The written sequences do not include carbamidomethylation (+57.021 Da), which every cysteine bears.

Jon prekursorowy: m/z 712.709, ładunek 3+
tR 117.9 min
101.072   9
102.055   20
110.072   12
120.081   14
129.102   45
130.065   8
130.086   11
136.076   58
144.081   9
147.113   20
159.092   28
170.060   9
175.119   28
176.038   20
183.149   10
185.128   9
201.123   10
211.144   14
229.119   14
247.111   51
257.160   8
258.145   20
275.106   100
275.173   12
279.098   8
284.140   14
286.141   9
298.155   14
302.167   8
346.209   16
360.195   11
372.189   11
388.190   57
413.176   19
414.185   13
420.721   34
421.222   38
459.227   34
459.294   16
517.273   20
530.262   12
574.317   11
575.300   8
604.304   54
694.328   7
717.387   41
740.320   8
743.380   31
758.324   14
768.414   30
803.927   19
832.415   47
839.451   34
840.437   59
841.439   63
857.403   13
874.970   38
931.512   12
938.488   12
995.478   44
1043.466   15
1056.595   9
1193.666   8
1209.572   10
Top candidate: (fo)-M(ox)VLAAAGGVEHQQLLDLAQK, 90%
Calculated mass: 2135.1045 Da
Explained intensity: 43%
Bonds covered: 12 of 19
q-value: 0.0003
Protein: Cytochrome b-c1 complex subunit 1, mitochondrial (Uqcrc1, Q9CZ13)
Residues: 229-248
Observed mass: 2135.105 Da
Residues the ladder does not order: G7-E10, H11-L15
Labelled peaks: immonium Q at 101.072, immonium E at 102.055, immonium H at 110.072, y1-H2O at 129.102, y1-NH3 at 130.086, y1 at 147.113, b1 at 176.038, a2 at 247.111, y2-H2O at 257.160, y2-NH3 at 258.145, b2 at 275.106, y2 at 275.173, GVE internal at 286.141, y3 at 346.209, a3 at 360.195, b3 at 388.190, b4 at 459.227, y4 at 459.294, b5 at 530.262, y5 at 574.317, y14 2+ at 768.414, y15 2+ at 803.927, y16 2+ at 839.451, y17 2+ at 874.970, y18 2+ at 931.512, y10 at 1193.666

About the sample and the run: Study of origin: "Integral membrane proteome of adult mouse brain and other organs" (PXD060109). The analysed material came from Mus musculus. The sample: genotype: wild type; material: heart; extract: integral membrane fraction (carbonate-extracted); time: adult. The peptides result from digestion with trypsin.